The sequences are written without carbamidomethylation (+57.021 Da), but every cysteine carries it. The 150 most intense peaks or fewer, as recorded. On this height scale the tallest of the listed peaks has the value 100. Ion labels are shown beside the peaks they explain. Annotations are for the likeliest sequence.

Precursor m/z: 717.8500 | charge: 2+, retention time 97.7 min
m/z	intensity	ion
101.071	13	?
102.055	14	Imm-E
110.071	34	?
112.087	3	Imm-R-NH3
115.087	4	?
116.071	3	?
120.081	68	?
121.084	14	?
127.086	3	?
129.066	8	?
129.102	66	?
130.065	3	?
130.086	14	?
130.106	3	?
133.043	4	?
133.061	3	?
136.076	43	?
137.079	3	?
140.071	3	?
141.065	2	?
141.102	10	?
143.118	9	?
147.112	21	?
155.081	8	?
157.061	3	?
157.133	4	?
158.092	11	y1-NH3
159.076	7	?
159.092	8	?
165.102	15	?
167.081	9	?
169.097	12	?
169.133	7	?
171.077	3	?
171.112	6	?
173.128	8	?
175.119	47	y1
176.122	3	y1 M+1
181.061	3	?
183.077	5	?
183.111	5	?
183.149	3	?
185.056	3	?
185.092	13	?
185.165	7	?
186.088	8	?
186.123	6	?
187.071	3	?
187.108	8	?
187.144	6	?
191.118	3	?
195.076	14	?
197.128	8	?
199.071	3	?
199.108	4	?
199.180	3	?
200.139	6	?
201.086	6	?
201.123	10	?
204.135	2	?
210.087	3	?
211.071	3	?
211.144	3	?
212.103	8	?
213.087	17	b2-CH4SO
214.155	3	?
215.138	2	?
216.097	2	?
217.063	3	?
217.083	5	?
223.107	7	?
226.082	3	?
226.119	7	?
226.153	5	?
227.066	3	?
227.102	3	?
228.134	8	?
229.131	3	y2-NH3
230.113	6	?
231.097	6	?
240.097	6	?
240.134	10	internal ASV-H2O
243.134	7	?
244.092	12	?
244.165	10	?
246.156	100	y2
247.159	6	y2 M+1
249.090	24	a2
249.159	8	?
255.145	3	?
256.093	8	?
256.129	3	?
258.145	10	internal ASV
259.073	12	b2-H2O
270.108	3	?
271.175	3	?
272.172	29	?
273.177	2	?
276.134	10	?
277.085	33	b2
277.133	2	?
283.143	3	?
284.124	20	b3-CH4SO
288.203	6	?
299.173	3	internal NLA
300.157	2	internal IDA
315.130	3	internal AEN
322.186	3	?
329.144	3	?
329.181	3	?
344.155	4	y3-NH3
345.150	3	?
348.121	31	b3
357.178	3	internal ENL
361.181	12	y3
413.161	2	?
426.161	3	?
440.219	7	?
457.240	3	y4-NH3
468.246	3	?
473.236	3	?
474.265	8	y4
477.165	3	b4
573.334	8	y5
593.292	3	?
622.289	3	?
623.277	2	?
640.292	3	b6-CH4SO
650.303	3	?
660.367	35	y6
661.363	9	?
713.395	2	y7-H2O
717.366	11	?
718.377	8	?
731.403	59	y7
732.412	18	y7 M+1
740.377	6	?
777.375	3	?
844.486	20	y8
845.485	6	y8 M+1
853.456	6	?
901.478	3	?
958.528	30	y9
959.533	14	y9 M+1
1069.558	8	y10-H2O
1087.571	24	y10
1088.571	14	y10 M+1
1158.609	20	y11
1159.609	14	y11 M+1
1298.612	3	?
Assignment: M(ox)EAENLASVIDAR, 99%
Elemental formula: C58H99N17O23S; Intensity explained: 44%; Cleavages seen: 11 of 12; Protein: U3 small nucleolar RNA-associated protein 25 homolog (UTP25, Q68CQ4); Residues: 582-594; Precursor neutral mass: 1433.685 Da; Order taken from the database: M1-E2

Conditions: Taxon: Homo sapiens. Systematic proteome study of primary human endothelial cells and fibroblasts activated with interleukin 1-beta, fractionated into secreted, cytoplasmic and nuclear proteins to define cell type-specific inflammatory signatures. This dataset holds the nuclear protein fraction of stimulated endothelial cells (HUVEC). Sample conditions: strain: HUVEC (primary human umbilical vein endothelial cells); material: endothelial cells; treatment: interleukin 1-beta; extract: nuclear protein fraction; method: label-free DDA, Q Exactive. The digestion used trypsin. The peptide ions were fragmented by HCD.